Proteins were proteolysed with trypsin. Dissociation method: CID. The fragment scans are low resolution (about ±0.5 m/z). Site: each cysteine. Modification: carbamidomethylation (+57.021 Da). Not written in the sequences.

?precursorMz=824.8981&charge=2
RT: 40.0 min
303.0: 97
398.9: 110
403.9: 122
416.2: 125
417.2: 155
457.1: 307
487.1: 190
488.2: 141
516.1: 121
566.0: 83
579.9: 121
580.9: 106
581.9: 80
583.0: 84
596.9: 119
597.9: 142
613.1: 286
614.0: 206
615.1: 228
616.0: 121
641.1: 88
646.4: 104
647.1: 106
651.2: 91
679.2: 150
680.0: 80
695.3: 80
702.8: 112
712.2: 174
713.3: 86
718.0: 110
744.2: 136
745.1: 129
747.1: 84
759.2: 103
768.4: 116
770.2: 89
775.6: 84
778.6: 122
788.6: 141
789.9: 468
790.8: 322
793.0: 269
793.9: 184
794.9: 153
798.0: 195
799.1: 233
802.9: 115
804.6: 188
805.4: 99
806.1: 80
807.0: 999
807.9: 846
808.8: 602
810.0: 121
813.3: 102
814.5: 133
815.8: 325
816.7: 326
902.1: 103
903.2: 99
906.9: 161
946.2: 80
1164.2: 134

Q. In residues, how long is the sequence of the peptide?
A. 14 residues in total.

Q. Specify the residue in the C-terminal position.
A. R (arginine).

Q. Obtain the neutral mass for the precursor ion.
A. It comes to 1647.782 Da, via (m/z − 1.00728) × 2.

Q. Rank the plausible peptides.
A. ILEEM(ox)DSAEQALQR (99%)

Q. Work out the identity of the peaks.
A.
mz,ion
303.0,y2
416.2,y3
457.1,a4
487.1,y4
615.1,y5
616.0,y5 13C
744.2,y6
747.1,b6
768.4,y13^2
806.1,a7
815.8,precursor-H2O^2
816.7,precursor-NH3^2